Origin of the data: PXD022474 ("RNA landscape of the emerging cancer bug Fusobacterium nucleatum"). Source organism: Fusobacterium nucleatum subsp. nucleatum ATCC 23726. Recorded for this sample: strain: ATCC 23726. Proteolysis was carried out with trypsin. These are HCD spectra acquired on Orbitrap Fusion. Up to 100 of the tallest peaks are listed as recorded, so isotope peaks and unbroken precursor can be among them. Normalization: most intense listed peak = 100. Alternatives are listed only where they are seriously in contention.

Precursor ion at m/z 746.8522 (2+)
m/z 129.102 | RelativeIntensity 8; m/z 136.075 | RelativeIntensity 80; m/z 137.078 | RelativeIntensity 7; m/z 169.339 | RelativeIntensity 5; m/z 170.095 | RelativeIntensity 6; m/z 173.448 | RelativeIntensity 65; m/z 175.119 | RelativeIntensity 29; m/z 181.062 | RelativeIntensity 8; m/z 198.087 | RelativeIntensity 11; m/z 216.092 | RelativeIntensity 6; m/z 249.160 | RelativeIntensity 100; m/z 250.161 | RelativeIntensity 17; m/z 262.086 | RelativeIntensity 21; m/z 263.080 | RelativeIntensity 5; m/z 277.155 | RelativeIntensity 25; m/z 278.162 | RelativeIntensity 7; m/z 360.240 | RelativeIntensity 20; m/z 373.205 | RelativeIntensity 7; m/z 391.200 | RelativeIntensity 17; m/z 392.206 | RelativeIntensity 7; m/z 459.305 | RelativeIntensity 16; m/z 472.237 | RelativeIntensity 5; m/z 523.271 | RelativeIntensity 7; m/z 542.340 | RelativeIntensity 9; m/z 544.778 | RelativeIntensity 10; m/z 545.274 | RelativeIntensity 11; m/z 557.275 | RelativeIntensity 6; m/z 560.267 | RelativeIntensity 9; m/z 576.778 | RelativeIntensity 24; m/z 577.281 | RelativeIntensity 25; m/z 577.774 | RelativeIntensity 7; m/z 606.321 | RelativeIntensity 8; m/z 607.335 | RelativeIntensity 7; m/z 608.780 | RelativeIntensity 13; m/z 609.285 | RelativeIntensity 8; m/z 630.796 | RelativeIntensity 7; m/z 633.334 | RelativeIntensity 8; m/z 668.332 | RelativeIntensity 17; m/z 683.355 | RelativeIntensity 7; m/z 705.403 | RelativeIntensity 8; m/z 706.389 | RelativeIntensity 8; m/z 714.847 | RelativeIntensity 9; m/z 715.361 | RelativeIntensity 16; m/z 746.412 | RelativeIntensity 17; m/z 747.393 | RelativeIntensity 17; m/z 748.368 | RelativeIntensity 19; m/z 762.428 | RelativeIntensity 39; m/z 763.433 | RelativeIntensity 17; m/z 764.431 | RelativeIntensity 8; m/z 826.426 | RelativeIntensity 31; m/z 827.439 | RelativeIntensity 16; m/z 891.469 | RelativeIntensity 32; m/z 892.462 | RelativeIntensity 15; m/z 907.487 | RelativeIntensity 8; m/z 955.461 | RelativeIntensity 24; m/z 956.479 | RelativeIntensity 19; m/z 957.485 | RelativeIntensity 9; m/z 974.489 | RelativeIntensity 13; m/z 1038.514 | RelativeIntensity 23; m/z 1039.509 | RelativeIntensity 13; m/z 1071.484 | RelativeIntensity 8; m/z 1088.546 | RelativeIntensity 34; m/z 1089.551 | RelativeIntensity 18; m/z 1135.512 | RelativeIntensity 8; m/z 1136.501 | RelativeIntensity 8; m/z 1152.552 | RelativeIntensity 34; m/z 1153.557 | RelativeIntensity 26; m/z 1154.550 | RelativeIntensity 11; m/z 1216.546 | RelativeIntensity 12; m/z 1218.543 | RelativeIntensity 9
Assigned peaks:
mz,ion
175.119,y1 +R
360.240,y3 +GK
459.305,y4 +V
826.426,y7 +GYM(ox)
955.461,y8 +E
1216.546,y10 +NM(ox)
608.780,y10++
277.155,b2 +YI
391.200,b3 +N
542.340,y5-CH4SO
705.403,y6-CH4SO
762.428,y7-CH4SO
891.469,y8-CH4SO
1152.552,y10-CH4SO
576.778,y10-CH4SO++
249.160,a2
136.075,immonium Y
137.078,immonium Y 13C
250.161,a2 13C
392.206,b3 13C
577.281,y10-CH4SO++ 13C
609.285,y10++ 13C
763.433,y7-CH4SO 13C
764.431,y7-CH4SO 13C2
1153.557,y10-CH4SO 13C
Assignment: YINM(ox)EGYM(ox)VGKR (confident, 99%)
Chemical formula: C64H101N17O20S2 | Precursor error: +3.2 ppm | Cleavages seen: 7 of 11 | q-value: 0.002 | Organism: Fusobacterium nucleatum | Observed mass: 1491.690 Da